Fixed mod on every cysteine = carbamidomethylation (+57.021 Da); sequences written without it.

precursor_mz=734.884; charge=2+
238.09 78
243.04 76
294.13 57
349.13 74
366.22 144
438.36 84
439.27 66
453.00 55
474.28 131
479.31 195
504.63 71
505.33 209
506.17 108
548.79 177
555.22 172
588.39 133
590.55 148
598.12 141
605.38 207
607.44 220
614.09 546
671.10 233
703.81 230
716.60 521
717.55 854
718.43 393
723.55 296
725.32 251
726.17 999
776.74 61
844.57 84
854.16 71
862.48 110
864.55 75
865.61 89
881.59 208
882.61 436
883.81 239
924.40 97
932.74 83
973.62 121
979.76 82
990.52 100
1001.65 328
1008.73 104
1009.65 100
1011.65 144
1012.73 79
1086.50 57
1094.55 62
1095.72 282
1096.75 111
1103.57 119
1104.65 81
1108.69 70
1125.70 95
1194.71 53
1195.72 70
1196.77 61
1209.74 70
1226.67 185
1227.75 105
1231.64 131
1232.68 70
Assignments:
238.09,y2+
243.04,b2+
349.13,y3-NH3+
366.22,y3+
479.31,y4+
607.44,y5+
614.09,y10++
726.17,precursor-H2O++
844.57,b7-H2O+
862.48,b7+
864.55,y7-H2O+
865.61,y7-NH3+
882.61,y7+
883.81,y7+ iso1
973.62,b8-NH3+
990.52,b8+
1011.65,y8+
1012.73,y8+ iso1
1086.50,b9-NH3+
1103.57,b9+
1104.65,b9+ iso1
1108.69,y9-NH3+
1125.70,y9+
1209.74,y10-NH3+
1226.67,y10+
1227.75,y10+ iso1
1231.64,b10+
1232.68,b10+ iso1
Likeliest peptide: LETNEFQQLQSK(+4), 0.99
Modified residues: a SILAC label on K12
Calculated mass: 1467.7507 Da
Share of listed intensity explained: 43%
Cleavages seen: 8 of 11
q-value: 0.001
Precursor neutral mass: 1467.753 Da
Residues whose order the peaks leave open: L1-E2, F6-Q7, S11-K12

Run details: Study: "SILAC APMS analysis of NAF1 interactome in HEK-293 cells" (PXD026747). The sample comes from Homo sapiens. Experimental condition: strain: Flp-In T-REx 293; material: cells; time: 3 h induction. Enzymatic digestion was performed using trypsin. Data acquired on LTQ Orbitrap Elite. Fragments were measured at unit resolution, so match them within 0.5 m/z.